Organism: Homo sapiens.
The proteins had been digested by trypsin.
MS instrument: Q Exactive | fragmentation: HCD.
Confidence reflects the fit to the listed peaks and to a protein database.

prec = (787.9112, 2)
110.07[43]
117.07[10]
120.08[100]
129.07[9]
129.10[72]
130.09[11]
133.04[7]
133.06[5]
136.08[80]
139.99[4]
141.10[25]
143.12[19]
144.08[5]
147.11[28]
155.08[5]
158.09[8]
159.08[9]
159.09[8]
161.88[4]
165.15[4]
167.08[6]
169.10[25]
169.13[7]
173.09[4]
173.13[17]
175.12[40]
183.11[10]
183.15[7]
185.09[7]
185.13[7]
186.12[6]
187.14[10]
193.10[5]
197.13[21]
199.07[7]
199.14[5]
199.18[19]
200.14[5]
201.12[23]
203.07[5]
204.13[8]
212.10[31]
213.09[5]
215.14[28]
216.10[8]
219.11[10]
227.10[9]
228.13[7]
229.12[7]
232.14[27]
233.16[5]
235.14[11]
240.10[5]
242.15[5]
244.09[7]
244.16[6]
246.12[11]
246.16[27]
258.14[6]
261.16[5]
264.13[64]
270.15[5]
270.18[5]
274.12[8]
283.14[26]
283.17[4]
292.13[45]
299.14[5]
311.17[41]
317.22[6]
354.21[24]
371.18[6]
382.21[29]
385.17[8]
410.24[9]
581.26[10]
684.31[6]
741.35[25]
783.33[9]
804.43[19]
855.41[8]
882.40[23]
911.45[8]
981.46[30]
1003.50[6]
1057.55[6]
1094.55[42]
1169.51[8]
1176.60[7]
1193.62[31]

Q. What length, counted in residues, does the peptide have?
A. It has 15 residues.

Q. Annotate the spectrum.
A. 175.12: y(1) +R, 232.14: y(2) +G, 581.26: y(5) +SFD, 783.33: y(7) +SD, 882.40: y(8) +V, 981.46: y(9) +V, 1094.55: y(10) +L, 1193.62: y(11) +V, 169.10: b(2) +AP, 283.14: b(3) +N, 382.21: b(4) +V, 158.09: y(1)-NH3, 141.10: a(2), 354.21: a(4), 311.17: internal PNV, 410.24: internal PNVV, 120.08: imm(F)

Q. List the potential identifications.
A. APNVVLVVSDSFDGR
ID confidence: 99%

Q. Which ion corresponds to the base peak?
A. At m/z 120.08: imm(F), corresponding to the immonium ion of phenylalanine.